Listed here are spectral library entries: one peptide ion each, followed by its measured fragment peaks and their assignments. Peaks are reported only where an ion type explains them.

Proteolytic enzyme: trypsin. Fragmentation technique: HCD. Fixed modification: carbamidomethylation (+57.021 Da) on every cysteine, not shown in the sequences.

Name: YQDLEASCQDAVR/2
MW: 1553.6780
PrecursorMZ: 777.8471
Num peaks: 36
136.08 100 imm(Y)
175.12 20 y1
201.12 7 int. DL-CO
229.12 7 int. DL
243.13 3 int. LE
244.09 16 int. QD
264.13 4 a2
274.19 6 y2
275.10 19 b2-NH3
292.13 50 b2
340.15 5 int. DLE-H2O
345.22 19 y3
357.18 6 int. QDL
358.16 6 int. DLE
390.13 13 b3-NH3
407.16 66 b3
429.20 2 int. DLEA
460.25 8 y4
486.22 4 int. QDLE
492.25 7 a4
503.21 1 b4-NH3
520.24 5 b4
588.31 8 y5
632.26 3 b5-NH3
649.28 3 b5
687.31 5 y12-H2O++
720.32 3 b6
748.34 19 y6
835.37 57 y7
888.40 3 y8-H2O
906.41 86 y8
1017.45 9 y9-H2O
1035.45 75 y9
1148.54 35 y10
1263.56 91 y11
1374.59 6 y12-NH3
Match confidence: 0.99